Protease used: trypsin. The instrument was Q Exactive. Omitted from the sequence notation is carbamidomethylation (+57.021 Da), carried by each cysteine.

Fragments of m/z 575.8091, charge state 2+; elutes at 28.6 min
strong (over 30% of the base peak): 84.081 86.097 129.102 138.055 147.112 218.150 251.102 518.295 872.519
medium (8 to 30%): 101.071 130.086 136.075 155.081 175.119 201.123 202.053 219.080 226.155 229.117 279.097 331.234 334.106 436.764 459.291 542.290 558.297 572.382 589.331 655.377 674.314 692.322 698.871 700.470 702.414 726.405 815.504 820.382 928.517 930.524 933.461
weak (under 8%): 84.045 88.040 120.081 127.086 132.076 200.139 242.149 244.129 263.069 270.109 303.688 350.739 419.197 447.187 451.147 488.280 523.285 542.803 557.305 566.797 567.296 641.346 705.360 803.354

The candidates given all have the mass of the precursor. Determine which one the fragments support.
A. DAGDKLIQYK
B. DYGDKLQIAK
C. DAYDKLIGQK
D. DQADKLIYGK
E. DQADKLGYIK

Final answer: B, DYGDKLQIAK.

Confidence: 99%
Annotated peaks:
84.05 → imm(Q-17)
84.08 → imm(K-17)
86.10 → imm(L/I)
88.04 → a1
101.07 → imm(Q)
129.10 → y1-18
130.09 → y1-17
136.08 → imm(Y)
147.11 → y1
200.14 → y2-18
201.12 → y2-17
218.15 → y2
242.15 → int. LQ
244.13 → int. DK
251.10 → a2
279.10 → b2
331.23 → y3
350.74 → y6^2
436.76 → y8^2
451.15 → b4
459.29 → y4
518.30 → y9^2
566.80 → parent-18^2
567.30 → parent-17^2
674.31 → b6-18
692.32 → b6
700.47 → y6
803.35 → b7-17
815.50 → y7
820.38 → b7
872.52 → y8
933.46 → b8
Likely also present: AM(ox)DILTNQVK [z=2] - b2 219.08, b3 334.11, b4 447.19, y4 488.28, y5 589.33, y6 702.41, y8 930.52